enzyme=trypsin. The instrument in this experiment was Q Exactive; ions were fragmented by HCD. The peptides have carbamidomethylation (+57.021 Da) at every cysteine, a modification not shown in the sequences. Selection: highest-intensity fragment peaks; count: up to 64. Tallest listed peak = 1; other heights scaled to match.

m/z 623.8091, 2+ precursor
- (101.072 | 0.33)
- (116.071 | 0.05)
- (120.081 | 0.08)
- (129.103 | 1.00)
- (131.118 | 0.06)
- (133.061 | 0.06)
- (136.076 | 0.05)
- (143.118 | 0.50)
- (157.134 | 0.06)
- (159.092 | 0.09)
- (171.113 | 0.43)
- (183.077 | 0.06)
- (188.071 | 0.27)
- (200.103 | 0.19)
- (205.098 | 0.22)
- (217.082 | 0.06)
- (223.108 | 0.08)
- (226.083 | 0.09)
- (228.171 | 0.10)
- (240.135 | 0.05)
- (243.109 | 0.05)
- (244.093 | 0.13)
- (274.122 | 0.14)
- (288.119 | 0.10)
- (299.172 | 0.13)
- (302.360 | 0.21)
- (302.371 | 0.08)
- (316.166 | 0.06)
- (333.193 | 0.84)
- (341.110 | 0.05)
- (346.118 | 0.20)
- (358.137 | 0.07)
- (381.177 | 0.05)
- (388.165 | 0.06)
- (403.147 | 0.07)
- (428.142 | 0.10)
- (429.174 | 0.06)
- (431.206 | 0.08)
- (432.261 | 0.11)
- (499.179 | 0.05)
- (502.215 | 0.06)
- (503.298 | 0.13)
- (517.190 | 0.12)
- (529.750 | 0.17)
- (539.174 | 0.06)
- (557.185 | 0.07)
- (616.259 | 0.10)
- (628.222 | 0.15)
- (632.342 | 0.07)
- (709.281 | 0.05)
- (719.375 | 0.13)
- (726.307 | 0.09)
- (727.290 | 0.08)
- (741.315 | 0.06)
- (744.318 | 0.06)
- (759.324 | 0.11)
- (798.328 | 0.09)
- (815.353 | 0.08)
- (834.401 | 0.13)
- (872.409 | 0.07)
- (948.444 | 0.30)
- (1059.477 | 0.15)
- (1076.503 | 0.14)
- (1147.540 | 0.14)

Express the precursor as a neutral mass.
1245.604 Da = 2 × (m/z − 1.00728).

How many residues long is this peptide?
Its length is 11 residues.

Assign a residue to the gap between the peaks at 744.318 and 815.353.
A residue mass of 71.037, that of alanine (A), matches the observed gap of 71.035.

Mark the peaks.
205.098 [y1], 333.193 [y2], 432.261 [y3], 503.298 [y4], 632.342 [y5], 719.375 [y6], 834.401 [y7], 948.444 [y8], 1076.503 [y9], 1147.540 [y10], 171.113 [b2], 299.172 [b3], 744.318 [b7], 815.353 [b8], 316.166 [y2-NH3], 1059.477 [y9-NH3], 529.750 [y9-H2O²⁺], 726.307 [b7-H2O], 727.290 [b7-NH3], 798.328 [b8-NH3], 143.118 [a2], 200.103 [int(AQ)], 217.082 [int(SE)], 228.171 [int(VK)], 243.109 [int(QN)], 288.119 [int(SEA)], 358.137 [int(QND)], 403.147 [int(DSEA)], 429.174 [int(AQND)], 101.072 [immonium Q], 159.092 [immonium W]

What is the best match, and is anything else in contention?
- VAQNDSEAVKW [firm]

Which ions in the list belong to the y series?
y1, y2, y3, y4, y5, y6, y7, y8, y9 and y10.

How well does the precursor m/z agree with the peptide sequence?
The calculated m/z equals 623.8068; accordingly, the error equals +3.8 ppm.